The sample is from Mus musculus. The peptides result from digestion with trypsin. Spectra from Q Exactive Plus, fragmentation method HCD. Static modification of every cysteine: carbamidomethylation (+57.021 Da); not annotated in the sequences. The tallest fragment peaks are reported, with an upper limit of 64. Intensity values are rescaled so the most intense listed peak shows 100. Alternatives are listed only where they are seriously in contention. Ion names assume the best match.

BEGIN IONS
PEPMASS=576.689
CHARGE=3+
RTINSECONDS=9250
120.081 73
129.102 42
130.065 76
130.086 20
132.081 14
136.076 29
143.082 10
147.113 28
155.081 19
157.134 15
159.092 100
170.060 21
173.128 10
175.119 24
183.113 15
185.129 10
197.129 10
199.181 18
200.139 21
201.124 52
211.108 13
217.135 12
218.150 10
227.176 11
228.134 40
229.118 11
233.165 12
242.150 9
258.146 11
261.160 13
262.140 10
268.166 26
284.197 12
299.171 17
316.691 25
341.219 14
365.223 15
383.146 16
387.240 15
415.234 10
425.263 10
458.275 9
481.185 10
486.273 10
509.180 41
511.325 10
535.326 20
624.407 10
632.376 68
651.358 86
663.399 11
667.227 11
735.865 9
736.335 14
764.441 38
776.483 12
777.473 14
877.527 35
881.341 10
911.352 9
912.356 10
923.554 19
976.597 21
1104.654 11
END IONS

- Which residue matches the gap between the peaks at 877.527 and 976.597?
  The step is 99.070; valine (V) has residue mass 99.068 and matches it.

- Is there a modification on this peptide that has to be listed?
  No modifications to list.

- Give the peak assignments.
  651.358 -> y5; 228.134 -> b2; 764.441 -> y6; 877.527 -> y7; 175.119 -> y1; 200.139 -> a2; 976.597 -> y8; 299.171 -> int. GLQ; 341.219 -> b3; 777.473 -> b14²⁺; 211.108 -> b2-NH3; 284.197 -> int. LLG; 1104.654 -> y9; 511.325 -> b5; 425.263 -> y3; 624.407 -> b6

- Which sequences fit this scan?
    VQLLGLQVLLPEHLR [0.99]

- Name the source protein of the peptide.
  BMP/retinoic acid-inducible neural-specific protein 2 (Brinp2, Q6DFY8), residues 255 to 269.